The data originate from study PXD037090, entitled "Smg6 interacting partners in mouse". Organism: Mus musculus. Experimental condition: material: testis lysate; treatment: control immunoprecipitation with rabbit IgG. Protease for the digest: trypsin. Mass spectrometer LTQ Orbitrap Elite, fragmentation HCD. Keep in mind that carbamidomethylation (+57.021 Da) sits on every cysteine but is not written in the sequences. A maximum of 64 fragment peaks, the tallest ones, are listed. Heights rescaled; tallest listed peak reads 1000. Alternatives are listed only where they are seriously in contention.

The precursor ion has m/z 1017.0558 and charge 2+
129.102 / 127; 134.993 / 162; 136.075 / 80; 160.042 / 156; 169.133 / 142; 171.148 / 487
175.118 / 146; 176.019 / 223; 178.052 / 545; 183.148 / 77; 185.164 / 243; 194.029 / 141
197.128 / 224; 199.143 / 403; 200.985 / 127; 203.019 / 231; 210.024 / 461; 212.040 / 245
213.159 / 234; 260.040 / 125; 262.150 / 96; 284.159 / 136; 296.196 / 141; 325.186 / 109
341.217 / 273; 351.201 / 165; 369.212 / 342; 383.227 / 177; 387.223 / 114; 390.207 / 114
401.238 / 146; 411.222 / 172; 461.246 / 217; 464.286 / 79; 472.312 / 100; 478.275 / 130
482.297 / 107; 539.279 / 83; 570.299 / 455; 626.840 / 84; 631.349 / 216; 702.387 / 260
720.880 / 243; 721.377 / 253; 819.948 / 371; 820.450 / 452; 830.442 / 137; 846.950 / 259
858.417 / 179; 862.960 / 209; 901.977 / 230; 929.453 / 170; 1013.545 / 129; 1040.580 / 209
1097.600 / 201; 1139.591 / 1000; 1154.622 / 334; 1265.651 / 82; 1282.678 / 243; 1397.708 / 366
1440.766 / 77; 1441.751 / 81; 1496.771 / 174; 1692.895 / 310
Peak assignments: y_1 at 175.12 | y_2 at 262.15 | y_3 at 390.21 | y_4 at 461.25 | y_6 at 631.35 | y_7 at 702.39 | y_8 at 830.44 | y_10 at 1040.58 | y_11 at 1097.60 | y_12 at 1154.62 | y_13 at 1282.68 | y_14 at 1397.71 | y_15 at 1496.77 | y_17 at 1692.90 | y_17²⁺ at 846.95 | b_2 at 213.16 | b_3 at 341.22 | y_13-NH3 at 1265.65 | y_18-H2O²⁺ at 901.98 | a_2 at 185.16 | internal PVV at 296.20 | internal VQP at 325.19 | internal PVVD at 411.22 | internal PVVDQ at 539.28
Rank 1: LVQPVVDQGGPLQAGLAQSR - 0.99
Mods: none | Elemental formula: C88H149N27O28 | Matched intensity: 35% | From protein: Glutamine rich 2 (Qrich2, A0A140LIY9) | Residues: 1270-1289 | Species: Mus musculus | Order not shown by the fragments: L1-V2, P4-V5, P11-L12, G15-L16